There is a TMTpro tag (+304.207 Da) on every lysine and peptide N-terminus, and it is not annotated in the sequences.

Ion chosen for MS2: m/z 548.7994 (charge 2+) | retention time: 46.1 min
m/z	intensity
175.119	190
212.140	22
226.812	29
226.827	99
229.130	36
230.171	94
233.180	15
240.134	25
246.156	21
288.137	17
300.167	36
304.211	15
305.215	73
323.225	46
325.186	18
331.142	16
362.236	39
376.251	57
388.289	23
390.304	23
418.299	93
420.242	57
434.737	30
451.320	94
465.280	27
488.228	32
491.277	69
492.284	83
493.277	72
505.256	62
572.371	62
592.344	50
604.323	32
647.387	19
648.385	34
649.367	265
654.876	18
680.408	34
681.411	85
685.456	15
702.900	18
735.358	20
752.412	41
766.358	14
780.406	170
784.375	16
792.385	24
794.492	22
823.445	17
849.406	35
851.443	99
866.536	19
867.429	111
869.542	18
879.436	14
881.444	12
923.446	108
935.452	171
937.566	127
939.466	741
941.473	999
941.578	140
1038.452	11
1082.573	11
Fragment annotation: b4 at 649.367; y1 at 175.119; b5 at 780.406; b6 at 851.443; whole tag at 305.215; b2 at 493.277; y5 at 505.256; b3 at 592.344; a5 at 752.412; b1 at 362.236; y2-17 at 229.130; y3-17 at 300.167; y6 at 604.323; y5-17 at 488.228; a2 at 465.280; y2 at 246.156; y7 at 735.358; a6 at 823.445; int MVG at 288.137; int GMAA at 331.142
Call: GMVGMAAR (99%)
Modifications: only the fixed ones | Formula: C39[13C]7H82N12[15N]2O12S2 | Calculated mass: 1095.5854 Da | Intensity explained: 26% | Precursor neutral mass: 1095.584 Da | Order not fixed by the main ion series: none

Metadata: The proteins were cleaved with trypsin. Acquisition was done on Orbitrap Fusion Lumos.